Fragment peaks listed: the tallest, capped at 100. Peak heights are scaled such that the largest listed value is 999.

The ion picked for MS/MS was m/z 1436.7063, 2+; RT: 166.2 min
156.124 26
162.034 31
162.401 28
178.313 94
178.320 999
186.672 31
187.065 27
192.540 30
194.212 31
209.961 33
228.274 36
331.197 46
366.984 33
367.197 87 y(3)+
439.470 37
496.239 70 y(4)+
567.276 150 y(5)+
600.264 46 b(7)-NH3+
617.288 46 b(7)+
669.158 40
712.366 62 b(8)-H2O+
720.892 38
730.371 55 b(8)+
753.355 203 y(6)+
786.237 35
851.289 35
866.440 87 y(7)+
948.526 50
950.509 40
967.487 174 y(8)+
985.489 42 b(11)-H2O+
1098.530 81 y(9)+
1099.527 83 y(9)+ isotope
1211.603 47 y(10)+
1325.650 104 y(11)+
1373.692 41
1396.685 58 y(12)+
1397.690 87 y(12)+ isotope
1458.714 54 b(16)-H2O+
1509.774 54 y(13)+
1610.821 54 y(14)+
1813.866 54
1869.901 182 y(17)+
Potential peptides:
- TTGVSGNLSSVGSDTLANLMTLWAEGYK (prob. 99%)
Modifications: none
Elemental formula: C124H198N32O44S
Calculated mass: 2871.3960 Da
Mass error: +0.7 ppm
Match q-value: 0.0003
Observed mass: 2871.398 Da
Residues the ladder does not order: T1-N7, S9-V11, G12-D14, G26-K28

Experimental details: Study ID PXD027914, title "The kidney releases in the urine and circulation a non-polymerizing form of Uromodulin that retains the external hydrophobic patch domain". Sample conditions: organism: Homo sapiens; method: Orbitrap Fusion Lumos, trypsin digest, EThcD. Proteolysis was carried out with trypsin. Peptides were fragmented with HCD.